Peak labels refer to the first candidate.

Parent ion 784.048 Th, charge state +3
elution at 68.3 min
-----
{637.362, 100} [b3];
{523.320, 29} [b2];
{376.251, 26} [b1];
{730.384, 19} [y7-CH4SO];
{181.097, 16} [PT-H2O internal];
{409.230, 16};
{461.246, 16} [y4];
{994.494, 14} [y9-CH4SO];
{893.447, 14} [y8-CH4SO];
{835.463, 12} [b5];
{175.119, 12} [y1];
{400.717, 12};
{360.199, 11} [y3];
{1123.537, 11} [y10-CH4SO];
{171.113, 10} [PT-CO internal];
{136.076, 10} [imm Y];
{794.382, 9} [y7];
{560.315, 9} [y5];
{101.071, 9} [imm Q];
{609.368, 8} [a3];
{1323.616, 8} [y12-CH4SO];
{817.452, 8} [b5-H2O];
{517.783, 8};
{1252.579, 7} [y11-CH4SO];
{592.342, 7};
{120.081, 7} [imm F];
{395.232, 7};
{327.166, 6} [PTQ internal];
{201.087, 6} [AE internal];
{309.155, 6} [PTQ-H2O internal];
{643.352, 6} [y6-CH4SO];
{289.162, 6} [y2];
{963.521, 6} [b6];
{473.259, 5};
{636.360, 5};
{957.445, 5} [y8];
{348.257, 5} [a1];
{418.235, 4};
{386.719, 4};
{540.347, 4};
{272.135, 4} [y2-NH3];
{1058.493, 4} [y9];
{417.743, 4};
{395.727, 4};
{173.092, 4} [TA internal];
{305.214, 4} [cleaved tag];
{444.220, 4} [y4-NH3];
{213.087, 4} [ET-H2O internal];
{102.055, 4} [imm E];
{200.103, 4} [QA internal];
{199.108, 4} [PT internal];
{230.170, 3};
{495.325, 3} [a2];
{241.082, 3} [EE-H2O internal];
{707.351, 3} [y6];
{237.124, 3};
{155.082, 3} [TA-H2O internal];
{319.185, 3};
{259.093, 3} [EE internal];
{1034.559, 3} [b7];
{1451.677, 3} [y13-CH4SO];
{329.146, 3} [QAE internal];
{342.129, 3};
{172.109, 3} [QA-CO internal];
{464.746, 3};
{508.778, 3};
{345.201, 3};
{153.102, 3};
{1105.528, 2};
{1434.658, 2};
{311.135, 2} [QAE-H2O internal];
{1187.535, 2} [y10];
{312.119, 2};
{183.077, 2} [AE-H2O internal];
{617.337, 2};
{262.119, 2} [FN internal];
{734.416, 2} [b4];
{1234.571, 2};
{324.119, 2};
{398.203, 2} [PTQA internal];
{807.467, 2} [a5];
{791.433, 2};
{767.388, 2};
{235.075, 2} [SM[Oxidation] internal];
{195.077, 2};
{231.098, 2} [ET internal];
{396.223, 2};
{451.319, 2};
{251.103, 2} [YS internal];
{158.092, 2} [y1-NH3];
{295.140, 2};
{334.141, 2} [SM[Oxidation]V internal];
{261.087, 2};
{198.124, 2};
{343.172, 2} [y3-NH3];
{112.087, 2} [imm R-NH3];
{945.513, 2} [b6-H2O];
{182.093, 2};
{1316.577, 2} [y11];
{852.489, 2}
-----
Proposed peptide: [TMTpro]-AFNPTQAEETYSM[Oxidation]VTANR 0.99
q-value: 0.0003
Source protein: Photosystem II D2 protein (psbD, P56761)
Position in protein: 235-252
Measured neutral mass: 2349.122 Da
Order taken from the database: none

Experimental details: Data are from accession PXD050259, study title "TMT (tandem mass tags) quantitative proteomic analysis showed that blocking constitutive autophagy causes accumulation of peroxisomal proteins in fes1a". Derived from Arabidopsis thaliana. The sample: material: seedlings; medium: MS solid medium. Enzymatic digestion was performed using trypsin. Spectra were recorded on Q Exactive HF using HCD fragmentation.